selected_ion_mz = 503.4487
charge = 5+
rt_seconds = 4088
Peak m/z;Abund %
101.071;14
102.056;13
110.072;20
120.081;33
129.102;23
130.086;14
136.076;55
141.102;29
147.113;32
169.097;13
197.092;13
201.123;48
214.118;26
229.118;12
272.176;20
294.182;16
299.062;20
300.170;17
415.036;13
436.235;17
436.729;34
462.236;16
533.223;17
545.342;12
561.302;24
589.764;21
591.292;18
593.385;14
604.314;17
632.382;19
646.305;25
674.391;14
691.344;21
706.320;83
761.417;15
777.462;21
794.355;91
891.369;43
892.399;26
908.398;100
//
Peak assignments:
y1 +K: 147.113
y4 +LER: 545.342
y5 +S: 632.382
y6 +E: 761.417
b8 2+: 533.223
b9 2+ +L: 589.764
b10 2+ +L: 646.305
y1-H2O: 129.102
y1-NH3: 130.086
y7-H2O 2+: 436.235
y7-NH3 2+: 436.729
Imm-Q: 101.071
Imm-E: 102.056
Imm-H: 110.072
Imm-Y: 136.076
Sequences that fit:
* YERDSNYHLLM[Oxidation]SVQESLERK	good
Mods: oxidation on M11 | Formula: C107H169N31O37S | Theoretical neutral mass: 2512.2016 Da | Precursor error: +2.2 ppm | Matched intensity: 31% | Cleavages seen: 7 of 19 | Protein match: Glutamate dehydrogenase 1, mitochondrial (Glud1, P26443) | Organism: Mus musculus

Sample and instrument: The material is from Mus musculus. Sample details: strain: C57BL/10J; extract: SDS lysate, MED FASP LysC and trypsin digest. The digestion used trypsin. Instrument used: Q Exactive HF. Fragmentation used: HCD.